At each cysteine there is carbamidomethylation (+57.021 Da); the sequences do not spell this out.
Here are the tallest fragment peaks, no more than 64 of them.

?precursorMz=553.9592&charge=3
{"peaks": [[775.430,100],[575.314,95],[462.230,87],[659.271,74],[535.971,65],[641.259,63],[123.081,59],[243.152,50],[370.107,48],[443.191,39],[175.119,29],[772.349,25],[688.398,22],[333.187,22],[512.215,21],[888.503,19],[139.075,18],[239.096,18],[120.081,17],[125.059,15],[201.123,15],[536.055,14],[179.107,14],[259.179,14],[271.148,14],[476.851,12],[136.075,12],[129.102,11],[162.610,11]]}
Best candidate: (+26.02)-LMDGSEILSLLESAR, 85%
Precursor error: +0.5 ppm; Explained intensity: 65%; Cleavages seen: 10 of 14; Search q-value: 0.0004; From protein: Band 4.1-like protein 3 (Epb41l3, Q9WV92); Position in protein: 631-645; Measured neutral mass: 1658.856 Da
Peak assignments: 775.430 is y7; 575.314 is y5; 462.230 is y4; 659.271 is b6; 641.259 is b6-H2O; 243.152 is a2; 443.191 is b4; 175.119 is y1; 772.349 is b7; 688.398 is y6; 333.187 is y3; 512.215 is b5-H2O; 201.123 is int(LS); 271.148 is b2

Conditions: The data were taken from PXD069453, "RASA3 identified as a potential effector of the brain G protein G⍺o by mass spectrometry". The sample originates from Mus musculus. Sample details: material: whole brain lysate immunoprecipitate; treatment: anti-Gαo IP, GDP; dose: 100 µM nucleotide; extract: gel plug in-gel tryptic digest. Protease: trypsin. Peptides were fragmented with HCD and the spectra were recorded on Q Exactive Plus.